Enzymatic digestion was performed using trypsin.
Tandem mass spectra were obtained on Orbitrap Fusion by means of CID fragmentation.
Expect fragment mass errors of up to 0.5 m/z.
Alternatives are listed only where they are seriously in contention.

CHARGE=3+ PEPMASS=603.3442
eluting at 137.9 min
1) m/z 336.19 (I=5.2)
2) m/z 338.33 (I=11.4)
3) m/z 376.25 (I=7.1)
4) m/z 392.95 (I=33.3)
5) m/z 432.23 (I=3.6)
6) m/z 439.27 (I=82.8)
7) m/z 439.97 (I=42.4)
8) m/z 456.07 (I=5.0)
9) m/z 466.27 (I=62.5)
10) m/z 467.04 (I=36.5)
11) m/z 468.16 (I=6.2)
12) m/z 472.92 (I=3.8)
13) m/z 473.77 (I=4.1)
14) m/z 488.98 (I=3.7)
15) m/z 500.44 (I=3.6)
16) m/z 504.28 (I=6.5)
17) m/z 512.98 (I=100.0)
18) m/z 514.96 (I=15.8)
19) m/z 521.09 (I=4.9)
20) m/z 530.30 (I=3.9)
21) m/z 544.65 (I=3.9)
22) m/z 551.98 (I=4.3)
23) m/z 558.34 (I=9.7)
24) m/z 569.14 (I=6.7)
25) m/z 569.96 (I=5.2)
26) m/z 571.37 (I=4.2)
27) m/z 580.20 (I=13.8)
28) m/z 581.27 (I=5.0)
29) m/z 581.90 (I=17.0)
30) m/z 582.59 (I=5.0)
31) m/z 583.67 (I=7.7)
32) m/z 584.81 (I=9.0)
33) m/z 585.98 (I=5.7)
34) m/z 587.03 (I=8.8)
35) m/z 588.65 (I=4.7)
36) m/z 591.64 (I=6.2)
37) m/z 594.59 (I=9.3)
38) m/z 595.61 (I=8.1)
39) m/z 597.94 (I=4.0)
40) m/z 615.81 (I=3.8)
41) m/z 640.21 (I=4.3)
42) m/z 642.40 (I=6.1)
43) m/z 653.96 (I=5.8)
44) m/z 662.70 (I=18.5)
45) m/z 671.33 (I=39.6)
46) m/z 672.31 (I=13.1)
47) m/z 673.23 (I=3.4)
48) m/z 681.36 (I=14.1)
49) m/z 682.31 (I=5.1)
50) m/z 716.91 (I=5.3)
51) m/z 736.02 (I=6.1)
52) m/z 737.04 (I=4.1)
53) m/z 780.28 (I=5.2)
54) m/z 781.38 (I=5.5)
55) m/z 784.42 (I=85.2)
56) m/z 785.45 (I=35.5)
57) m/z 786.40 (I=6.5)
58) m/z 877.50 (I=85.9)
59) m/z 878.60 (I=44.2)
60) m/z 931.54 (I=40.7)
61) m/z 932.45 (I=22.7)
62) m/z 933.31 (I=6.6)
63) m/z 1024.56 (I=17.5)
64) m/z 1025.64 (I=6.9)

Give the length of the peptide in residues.
The peptide has 13 residues.

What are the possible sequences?
(tmt)-QEALIFPVTLEYR
Probability correct: 99%

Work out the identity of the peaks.
338.33  y2
439.27  y7++
466.27  b6++
512.98  y8++
514.96  b7++
530.30  a3
558.34  b3
580.20  y4
581.27  y4 isotope
671.33  b4 or b10++
681.36  y5
682.31  y5 isotope
736.02  b11++
784.42  b5
785.45  b5 isotope
877.50  y7
878.60  y7 isotope
931.54  b6
932.45  b6 isotope
1024.56  y8
1025.64  y8 isotope

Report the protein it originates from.
Vacuolar protein sorting protein vps66 (PAPYR_4322, A0ABQ8UMA7), residues 243 to 255.

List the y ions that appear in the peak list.
y2, y4, y5, y7 and y8.

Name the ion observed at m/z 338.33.
The peak at m/z 338.33 is y2: the last 2 residues (YR), charge 1+.